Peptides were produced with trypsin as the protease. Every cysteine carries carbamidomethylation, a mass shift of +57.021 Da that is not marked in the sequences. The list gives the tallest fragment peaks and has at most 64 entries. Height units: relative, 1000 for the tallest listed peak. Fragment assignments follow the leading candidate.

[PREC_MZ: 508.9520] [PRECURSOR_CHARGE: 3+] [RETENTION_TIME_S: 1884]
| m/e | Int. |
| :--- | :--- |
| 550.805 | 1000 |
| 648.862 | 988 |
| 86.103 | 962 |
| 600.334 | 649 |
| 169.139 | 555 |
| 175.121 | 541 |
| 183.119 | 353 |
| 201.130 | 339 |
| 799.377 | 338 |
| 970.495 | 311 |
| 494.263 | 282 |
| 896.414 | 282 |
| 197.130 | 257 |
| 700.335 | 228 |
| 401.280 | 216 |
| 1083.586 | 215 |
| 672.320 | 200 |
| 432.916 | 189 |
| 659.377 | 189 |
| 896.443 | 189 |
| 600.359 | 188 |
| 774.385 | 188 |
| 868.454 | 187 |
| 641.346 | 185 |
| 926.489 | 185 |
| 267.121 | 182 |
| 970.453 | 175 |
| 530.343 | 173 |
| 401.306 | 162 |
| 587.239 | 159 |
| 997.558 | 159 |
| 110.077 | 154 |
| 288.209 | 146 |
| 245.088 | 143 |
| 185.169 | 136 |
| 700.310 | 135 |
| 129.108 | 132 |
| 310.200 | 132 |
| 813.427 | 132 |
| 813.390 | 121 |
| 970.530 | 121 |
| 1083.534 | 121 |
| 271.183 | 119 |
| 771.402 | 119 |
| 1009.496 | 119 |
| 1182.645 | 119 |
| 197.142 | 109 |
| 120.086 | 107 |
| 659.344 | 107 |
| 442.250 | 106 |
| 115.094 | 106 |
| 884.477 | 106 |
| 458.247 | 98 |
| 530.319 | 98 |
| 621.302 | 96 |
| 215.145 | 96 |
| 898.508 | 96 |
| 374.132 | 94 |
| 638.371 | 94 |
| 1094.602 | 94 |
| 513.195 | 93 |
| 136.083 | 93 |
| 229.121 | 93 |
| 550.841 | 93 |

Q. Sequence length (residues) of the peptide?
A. 13 residues in total.

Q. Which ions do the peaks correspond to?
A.
m/z 175.121: y1
m/z 288.209: y2
m/z 401.280: y3
m/z 530.319: y4
m/z 659.377: y5
m/z 774.385: y6
m/z 494.263: y8^2
m/z 550.805: y9^2
m/z 600.334: y10^2
m/z 648.862: y11^2
m/z 432.916: y11^3
m/z 229.121: b2
m/z 271.183: y2-NH3
m/z 641.346: y5-H2O
m/z 970.495: y8-NH3
m/z 1083.586: y9-NH3
m/z 1182.645: y10-NH3
m/z 201.130: a2
m/z 197.130: internal-PV

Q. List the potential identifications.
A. LDPVIGRDEEIIR (near certain, 99%)